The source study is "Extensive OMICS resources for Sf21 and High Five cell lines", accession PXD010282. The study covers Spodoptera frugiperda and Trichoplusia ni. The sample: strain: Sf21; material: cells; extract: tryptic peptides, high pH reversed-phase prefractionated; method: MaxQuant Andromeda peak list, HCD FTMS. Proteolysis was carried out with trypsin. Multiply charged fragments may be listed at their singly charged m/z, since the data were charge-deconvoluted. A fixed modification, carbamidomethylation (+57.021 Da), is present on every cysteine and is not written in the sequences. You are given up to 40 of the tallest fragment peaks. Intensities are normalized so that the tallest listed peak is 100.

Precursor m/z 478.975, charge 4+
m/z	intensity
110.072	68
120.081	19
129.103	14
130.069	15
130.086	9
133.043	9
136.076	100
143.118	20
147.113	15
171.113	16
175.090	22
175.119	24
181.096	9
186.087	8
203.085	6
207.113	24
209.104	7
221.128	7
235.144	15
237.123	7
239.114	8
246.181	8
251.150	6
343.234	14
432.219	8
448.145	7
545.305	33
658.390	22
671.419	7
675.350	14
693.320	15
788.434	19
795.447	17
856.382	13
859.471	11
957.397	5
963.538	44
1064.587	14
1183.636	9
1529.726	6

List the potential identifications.
MAYCDAHTPAHILQER
Assignment confidence: 0.99

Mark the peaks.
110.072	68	imm(H)
120.081	19	?
129.103	14	?
130.069	15	?
130.086	9	?
133.043	9	imm(C(cam))
136.076	100	imm(Y)
143.118	20	?
147.113	15	?
171.113	16	?
175.090	22	a2+
175.119	24	y1+
181.096	9	?
186.087	8	?
203.085	6	b2+
207.113	24	?
209.104	7	int AH
221.128	7	?
235.144	15	?
237.123	7	?
239.114	8	int HT
246.181	8	?
251.150	6	int HI
343.234	14	?
432.219	8	y3+
448.145	7	?
545.305	33	y4+
658.390	22	y5+
671.419	7	?
675.350	14	?
693.320	15	?
788.434	19	?
795.447	17	y6+
856.382	13	?
859.471	11	?
957.397	5	?
963.538	44	y8+
1064.587	14	y9+
1183.636	9	y10-H2O+
1529.726	6	y13-H2O+